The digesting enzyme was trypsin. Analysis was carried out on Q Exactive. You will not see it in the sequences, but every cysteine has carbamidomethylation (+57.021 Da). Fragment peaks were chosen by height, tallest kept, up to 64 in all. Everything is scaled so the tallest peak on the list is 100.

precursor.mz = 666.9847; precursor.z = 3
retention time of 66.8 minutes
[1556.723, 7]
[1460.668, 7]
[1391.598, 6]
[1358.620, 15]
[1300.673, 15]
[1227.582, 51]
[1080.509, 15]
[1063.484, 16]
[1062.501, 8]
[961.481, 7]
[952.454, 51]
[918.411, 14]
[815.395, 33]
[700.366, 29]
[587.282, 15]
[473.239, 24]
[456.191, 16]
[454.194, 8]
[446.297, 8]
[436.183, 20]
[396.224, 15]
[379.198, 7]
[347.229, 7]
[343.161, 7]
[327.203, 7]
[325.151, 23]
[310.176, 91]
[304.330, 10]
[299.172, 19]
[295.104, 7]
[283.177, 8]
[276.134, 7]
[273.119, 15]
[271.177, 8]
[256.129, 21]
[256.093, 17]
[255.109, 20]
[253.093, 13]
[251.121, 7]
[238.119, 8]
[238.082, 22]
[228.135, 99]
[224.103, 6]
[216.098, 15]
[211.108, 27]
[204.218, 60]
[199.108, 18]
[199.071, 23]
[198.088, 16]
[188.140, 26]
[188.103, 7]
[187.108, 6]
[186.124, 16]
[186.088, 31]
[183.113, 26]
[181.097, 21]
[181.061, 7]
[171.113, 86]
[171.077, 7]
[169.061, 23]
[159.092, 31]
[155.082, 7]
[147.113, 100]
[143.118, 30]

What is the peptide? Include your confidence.
LGQSGPTMFQHDLNYYK [99%]

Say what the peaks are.
* 143.118 = a2
* 147.113 = y1
* 155.082 = GP internal
* 171.113 = b2
* 181.097 = PT-H2O internal
* 186.088 = GQ internal
* 188.103 = QS-CO internal
* 198.088 = QS-H2O internal
* 199.108 = PT internal
* 216.098 = QS internal
* 228.135 = LN internal
* 238.119 = GPT-H2O internal
* 253.093 = HD internal
* 255.109 = GQS-H2O internal
* 256.129 = GPT internal
* 271.177 = a3
* 273.119 = GQS internal
* 276.134 = FQ internal
* 299.172 = b3
* 310.176 = y2
* 343.161 = DLN internal
* 473.239 = y3
* 587.282 = y4
* 700.366 = y5
* 815.395 = y6
* 918.411 = b16-NH3^2
* 952.454 = y7
* 1062.501 = y8-H2O
* 1063.484 = y8-NH3
* 1080.509 = y8
* 1227.582 = y9
* 1358.620 = y10
* 1556.723 = y12

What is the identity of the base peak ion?
You are looking at y1 at m/z 147.113, which corresponds to the last residue (K), charge 1+.

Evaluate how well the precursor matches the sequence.
Against the calculated m/z of 666.9841, the error is +0.9 ppm.